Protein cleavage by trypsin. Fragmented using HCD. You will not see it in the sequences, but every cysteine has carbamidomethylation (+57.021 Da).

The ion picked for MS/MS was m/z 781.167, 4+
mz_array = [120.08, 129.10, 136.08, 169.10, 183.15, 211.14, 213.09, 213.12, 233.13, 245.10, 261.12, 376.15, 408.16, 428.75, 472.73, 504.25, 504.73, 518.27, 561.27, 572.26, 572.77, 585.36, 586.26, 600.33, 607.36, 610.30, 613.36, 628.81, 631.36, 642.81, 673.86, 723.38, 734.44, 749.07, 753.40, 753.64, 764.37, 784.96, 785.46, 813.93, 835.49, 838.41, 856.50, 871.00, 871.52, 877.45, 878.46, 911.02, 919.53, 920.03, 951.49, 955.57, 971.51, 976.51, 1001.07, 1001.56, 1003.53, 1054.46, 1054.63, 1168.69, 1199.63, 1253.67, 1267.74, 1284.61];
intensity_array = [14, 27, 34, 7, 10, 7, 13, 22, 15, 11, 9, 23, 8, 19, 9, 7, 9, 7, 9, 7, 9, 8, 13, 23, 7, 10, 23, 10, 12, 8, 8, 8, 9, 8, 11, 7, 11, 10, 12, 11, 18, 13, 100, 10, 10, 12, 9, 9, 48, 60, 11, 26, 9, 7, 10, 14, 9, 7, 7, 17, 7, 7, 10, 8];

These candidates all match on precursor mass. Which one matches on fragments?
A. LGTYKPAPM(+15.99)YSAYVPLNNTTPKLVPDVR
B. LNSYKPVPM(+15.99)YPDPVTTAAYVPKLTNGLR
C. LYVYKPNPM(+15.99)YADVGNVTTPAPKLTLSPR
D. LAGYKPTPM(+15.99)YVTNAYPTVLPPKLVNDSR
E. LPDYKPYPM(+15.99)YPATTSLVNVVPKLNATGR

Option E: LPDYKPYPM(+15.99)YPATTSLVNVVPKLNATGR. Tally of matched b and y ions: 1 for A, 1 for B, 2 for C, 1 for D and 23 for E.

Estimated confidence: firm, 99%
Fragment ions: 136.08 (imm Y), 169.10 (int. PA), 183.15 (a2), 211.14 (b2), 213.09 (int. PD), 233.13 (int. PY-CO), 245.10 (int. PM(+15.99)), 261.12 (int. PY), 376.15 (int. PDY), 408.16 (int. YPM(+15.99)), 428.75 (y8++), 504.25 (int. PDYK), 518.27 (y5), 561.27 (b9++), 613.36 (y18+++), 631.36 (y6), 642.81 (b10++), 734.44 (y14++), 749.07 (y21+++), 764.37 (int. PDYKPY), 784.96 (y15++), 785.46 (y15++ 13C), 835.49 (y16++), 856.50 (y8), 871.00 (y17++), 877.45 (b7), 878.46 (y24+++), 911.02 (y18-NH3++), 919.53 (y18++), 920.03 (y18++ 13C), 955.57 (y9), 1001.07 (y19++), 1003.53 (y27+++), 1054.63 (y10), 1168.69 (y11), 1267.74 (y12), 1284.61 (b10)